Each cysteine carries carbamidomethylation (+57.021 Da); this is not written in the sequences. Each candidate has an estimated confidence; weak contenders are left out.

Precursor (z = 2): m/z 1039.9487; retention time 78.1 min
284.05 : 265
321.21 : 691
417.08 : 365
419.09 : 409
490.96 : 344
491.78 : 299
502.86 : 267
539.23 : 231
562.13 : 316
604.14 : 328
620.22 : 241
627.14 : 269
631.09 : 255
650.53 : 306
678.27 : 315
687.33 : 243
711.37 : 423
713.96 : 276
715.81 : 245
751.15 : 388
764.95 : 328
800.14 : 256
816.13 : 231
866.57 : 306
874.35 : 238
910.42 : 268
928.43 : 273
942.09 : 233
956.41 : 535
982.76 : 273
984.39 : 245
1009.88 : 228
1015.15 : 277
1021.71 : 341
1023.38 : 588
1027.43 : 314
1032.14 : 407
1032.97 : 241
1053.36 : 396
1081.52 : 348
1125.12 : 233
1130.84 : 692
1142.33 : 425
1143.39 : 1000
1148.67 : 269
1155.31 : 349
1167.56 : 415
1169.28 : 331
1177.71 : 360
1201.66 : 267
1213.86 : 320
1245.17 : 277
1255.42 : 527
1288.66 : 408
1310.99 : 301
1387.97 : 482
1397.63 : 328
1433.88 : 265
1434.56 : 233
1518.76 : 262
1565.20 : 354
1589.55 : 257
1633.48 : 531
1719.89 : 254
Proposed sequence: GPEYDDFLDEFMEAVSSK
Est. probability: 90%
Share of listed intensity explained: 18%
Bonds covered: 9 of 17
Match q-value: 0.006
Residues the ladder does not order: G1-E3, Y4-D5, D6-F7, E10-F11, A14-V15, S16-K18
Fragment assignments:
284.05 : 265 "b3"
321.21 : 691 "y3"
417.08 : 365 "unknown"
419.09 : 409 "a4"
490.96 : 344 "y5"
491.78 : 299 "unknown"
502.86 : 267 "unknown"
539.23 : 231 "unknown"
562.13 : 316 "b5"
604.14 : 328 "unknown"
620.22 : 241 "y6"
627.14 : 269 "unknown"
631.09 : 255 "unknown"
650.53 : 306 "unknown"
678.27 : 315 "unknown"
687.33 : 243 "unknown"
711.37 : 423 "unknown"
713.96 : 276 "unknown"
715.81 : 245 "unknown"
751.15 : 388 "y7"
764.95 : 328 "unknown"
800.14 : 256 "unknown"
816.13 : 231 "unknown"
866.57 : 306 "unknown"
874.35 : 238 "unknown"
910.42 : 268 "unknown"
928.43 : 273 "unknown"
942.09 : 233 "unknown"
956.41 : 535 "unknown"
982.76 : 273 "unknown"
984.39 : 245 "unknown"
1009.88 : 228 "unknown"
1015.15 : 277 "unknown"
1021.71 : 341 "unknown"
1023.38 : 588 "unknown"
1027.43 : 314 "y9"
1032.14 : 407 "unknown"
1032.97 : 241 "unknown"
1053.36 : 396 "unknown"
1081.52 : 348 "unknown"
1125.12 : 233 "unknown"
1130.84 : 692 "unknown"
1142.33 : 425 "y10"
1143.39 : 1000 "unknown"
1148.67 : 269 "unknown"
1155.31 : 349 "unknown"
1167.56 : 415 "unknown"
1169.28 : 331 "unknown"
1177.71 : 360 "unknown"
1201.66 : 267 "unknown"
1213.86 : 320 "unknown"
1245.17 : 277 "unknown"
1255.42 : 527 "y11"
1288.66 : 408 "unknown"
1310.99 : 301 "unknown"
1387.97 : 482 "unknown"
1397.63 : 328 "unknown"
1433.88 : 265 "unknown"
1434.56 : 233 "unknown"
1518.76 : 262 "unknown"
1565.20 : 354 "unknown"
1589.55 : 257 "unknown"
1633.48 : 531 "unknown"
1719.89 : 254 "unknown"

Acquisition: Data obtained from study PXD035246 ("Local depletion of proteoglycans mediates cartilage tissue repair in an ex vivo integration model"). Organism: Sus scrofa domesticus. Experimental condition: material: articular cartilage explant; medium: SILAC DMEM with 10% dialyzed FBS, heavy arginine and lysine. Proteins were proteolysed with trypsin. Instrument = Orbitrap Fusion Lumos; fragmentation = HCD. Low-resolution MS/MS; allow 0.5 m/z on fragment masses.